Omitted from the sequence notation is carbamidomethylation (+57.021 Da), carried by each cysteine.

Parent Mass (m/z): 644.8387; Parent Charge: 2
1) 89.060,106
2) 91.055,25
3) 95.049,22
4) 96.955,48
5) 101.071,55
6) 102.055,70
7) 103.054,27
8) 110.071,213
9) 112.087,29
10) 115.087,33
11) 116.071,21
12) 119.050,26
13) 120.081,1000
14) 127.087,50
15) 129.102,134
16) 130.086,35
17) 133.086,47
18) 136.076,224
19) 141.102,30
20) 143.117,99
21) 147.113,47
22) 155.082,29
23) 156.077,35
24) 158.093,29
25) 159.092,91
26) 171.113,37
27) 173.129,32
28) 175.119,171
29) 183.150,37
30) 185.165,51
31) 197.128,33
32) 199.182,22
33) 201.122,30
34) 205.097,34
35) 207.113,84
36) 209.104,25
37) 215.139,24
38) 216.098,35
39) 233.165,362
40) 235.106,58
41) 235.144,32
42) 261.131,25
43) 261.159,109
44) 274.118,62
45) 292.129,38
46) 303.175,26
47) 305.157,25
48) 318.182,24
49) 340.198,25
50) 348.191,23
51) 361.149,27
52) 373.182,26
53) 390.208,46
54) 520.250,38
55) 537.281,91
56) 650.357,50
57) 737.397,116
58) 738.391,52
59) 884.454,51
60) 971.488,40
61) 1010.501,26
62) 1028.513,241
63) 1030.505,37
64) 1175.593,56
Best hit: LFGSFSIFSQR (99%)
Modifications: none
Monoisotopic mass: 1287.6612 Da
Bonds covered: 10 of 10
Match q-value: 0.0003
Measured neutral mass: 1287.663 Da
Residues the ladder does not order: none
Marked peaks:
ion	m/z
imm(Q)	101.071
imm(R-NH3)	112.087
imm(F)	120.081
y(1)-NH3	158.093
internal-SI-CO	173.129
y(1)	175.119
internal-SI	201.122
internal-FG	205.097
internal-SF-CO	207.113
internal-SQ	216.098
a(2)	233.165
internal-SF	235.106
b(2)	261.159
internal-FGS-H2O	274.118
internal-FGS	292.129
y(2)	303.175
b(3)	318.182
internal-FSI	348.191
y(3)-NH3	373.182
y(3)	390.208
y(4)-NH3	520.250
y(4)	537.281
y(5)	650.357
y(6)	737.397
y(7)	884.454
y(8)	971.488
y(9)-H2O	1010.501
y(9)	1028.513
y(10)	1175.593

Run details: The enzyme used for digestion was trypsin. The fragments were produced by HCD.